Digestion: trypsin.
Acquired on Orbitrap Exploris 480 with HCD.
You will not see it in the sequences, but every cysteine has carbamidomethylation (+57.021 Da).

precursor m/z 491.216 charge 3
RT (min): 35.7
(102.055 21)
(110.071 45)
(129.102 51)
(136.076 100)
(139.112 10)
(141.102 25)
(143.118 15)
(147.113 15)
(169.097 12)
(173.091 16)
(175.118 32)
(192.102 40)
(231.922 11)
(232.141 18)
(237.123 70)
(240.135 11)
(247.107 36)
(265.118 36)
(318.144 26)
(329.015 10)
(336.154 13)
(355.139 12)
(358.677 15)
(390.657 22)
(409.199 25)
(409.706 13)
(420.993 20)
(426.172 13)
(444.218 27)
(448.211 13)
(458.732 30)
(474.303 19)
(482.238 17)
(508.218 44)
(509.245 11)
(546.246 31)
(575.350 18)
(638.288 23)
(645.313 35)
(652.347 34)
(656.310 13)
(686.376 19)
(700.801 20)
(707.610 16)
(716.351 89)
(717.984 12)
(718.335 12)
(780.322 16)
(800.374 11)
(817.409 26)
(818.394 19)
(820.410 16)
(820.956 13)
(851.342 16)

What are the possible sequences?
  APGEHCQAIM(ox)EGR (high, 99%)

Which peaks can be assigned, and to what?
- imm E, 102.055
- imm H, 110.071
- a2, 141.102
- b2, 169.097
- y1, 175.118
- y2, 232.141
- b7++, 390.657
- b8++, 426.172
- y4-CH4SO, 444.218
- y4, 508.218
- y12++, 700.801
- b7, 780.322
- y7, 820.410
- b8, 851.342

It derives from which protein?
DNA polymerase III subunit gamma/tau (dnaX, Q1MN29, Rhizobium johnstonii), residues 94 to 106.

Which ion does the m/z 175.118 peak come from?
m/z 175.118 is y1: the last residue (R), charge 1+.

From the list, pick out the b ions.
b2, b7 and b8.